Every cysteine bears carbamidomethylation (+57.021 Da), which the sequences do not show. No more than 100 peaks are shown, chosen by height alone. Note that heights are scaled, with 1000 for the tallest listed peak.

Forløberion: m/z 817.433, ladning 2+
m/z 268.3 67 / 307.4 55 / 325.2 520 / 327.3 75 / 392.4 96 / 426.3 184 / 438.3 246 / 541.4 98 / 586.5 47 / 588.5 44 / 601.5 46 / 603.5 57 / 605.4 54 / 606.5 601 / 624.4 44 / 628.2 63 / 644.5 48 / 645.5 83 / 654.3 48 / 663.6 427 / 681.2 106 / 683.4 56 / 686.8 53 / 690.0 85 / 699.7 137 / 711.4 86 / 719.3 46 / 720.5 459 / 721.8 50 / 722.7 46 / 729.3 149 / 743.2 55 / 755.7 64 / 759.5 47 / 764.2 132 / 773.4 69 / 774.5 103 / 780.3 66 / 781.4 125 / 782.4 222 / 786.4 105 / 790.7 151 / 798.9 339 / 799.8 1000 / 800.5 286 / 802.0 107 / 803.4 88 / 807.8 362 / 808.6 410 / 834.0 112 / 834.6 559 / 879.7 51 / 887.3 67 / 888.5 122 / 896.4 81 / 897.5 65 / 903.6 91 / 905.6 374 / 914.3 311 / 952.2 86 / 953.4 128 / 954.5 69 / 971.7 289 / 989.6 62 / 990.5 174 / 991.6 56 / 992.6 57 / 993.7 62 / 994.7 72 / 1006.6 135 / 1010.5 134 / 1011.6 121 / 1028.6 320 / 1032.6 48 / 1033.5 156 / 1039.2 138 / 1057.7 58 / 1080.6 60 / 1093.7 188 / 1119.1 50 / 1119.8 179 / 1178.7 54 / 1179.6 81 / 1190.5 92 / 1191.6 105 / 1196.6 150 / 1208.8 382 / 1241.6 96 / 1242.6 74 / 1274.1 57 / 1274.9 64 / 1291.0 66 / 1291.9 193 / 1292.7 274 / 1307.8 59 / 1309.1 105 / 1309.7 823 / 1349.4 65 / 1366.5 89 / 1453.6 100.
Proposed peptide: GVVAVDSTANGGPALGSR[+6.0201]
Confidence: 0.99
Mods: a heavy SILAC label on R18 | Elemental formula: C61[13C]6H114N22O25 | Bond coverage: 14 of 17 | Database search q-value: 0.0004 | Observed mass: 1632.851 Da
Interpreted peaks: 268.3 (y(2)), 325.2 (y(3)), 438.3 (y(4)), 606.5 (y(6)), 663.6 (y(7)), 720.5 (y(8)), 834.6 (y(9)), 905.6 (y(10)), 1006.6 (y(11)), 1093.7 (y(12)), 1208.8 (y(13)), 1307.8 (y(14)), 690.0 (y(15)^2+), 327.3 (b(4)), 426.3 (b(5)), 541.4 (b(6)), 729.3 (b(8)), 971.7 (b(11)), 1028.6 (b(12)), 1196.6 (b(14)), 1309.7 (b(15)), 1453.6 (b(17)), 307.4 (y(3)-H2O), 588.5 (y(6)-H2O), 888.5 (y(10)-NH3), 989.6 (y(11)-NH3), 1191.6 (y(13)-NH3), 711.4 (b(8)-H2O), 782.4 (b(9)-H2O), 896.4 (b(10)-H2O), 953.4 (b(11)-H2O), 1010.5 (b(12)-H2O), 1178.7 (b(14)-H2O), 1179.6 (b(14)-NH3), 1292.7 (b(15)-NH3), 645.5 (y(7)-H2O or y(14)-H2O^2+), 808.6 (prec-H2O^2+)

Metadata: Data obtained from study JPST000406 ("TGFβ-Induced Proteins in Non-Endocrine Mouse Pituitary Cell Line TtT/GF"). Origin (species): Mus musculus. Proteolysis was carried out with trypsin. Spectrometer: LTQ Orbitrap. Fragment masses are of low resolution, good to about 0.5 m/z.